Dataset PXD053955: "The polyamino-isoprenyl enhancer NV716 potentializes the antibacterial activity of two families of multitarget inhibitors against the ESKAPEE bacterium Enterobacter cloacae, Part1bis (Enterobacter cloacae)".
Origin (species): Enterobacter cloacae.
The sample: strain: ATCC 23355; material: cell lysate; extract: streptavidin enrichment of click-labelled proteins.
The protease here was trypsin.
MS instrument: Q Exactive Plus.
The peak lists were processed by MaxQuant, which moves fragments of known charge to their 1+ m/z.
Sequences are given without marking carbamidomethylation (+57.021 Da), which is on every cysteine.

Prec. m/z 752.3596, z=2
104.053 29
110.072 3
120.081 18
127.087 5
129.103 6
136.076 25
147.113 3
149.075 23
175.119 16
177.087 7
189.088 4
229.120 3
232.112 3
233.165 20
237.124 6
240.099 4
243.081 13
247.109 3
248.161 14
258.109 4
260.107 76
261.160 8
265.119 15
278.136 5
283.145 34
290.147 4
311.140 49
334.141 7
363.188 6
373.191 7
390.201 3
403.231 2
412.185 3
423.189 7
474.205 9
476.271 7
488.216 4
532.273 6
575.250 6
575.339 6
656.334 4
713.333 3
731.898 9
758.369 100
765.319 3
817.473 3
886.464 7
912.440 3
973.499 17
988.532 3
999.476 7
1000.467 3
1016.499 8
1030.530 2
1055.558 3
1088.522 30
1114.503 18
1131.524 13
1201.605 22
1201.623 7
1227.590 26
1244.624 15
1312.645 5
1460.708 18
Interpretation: MQIDSK[+43.0058]PEELDR
How sure: 0.90
Chemical formula: C61H102N18O24S
Precursor error: +0.8 ppm
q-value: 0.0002
Measured neutral mass: 1502.705 Da
Residues the ladder does not order: M1-Q2, P7-E8
Peak labels: 758.369 y6, 260.107 b2, 104.053 Imm-M, 1227.590 y10-NH3, 1114.503 y9-NH3, 175.119 y1, 1244.624 y10, 243.081 b2-NH3, 1131.524 y9, 1016.499 y8, 373.191 b3, 999.476 y8-NH3, 532.273 y4, 575.250 b5, 290.147 y2, 488.216 b4, 912.440 y7-NH3, 232.112 a2, 229.120 ID internal, 403.231 y3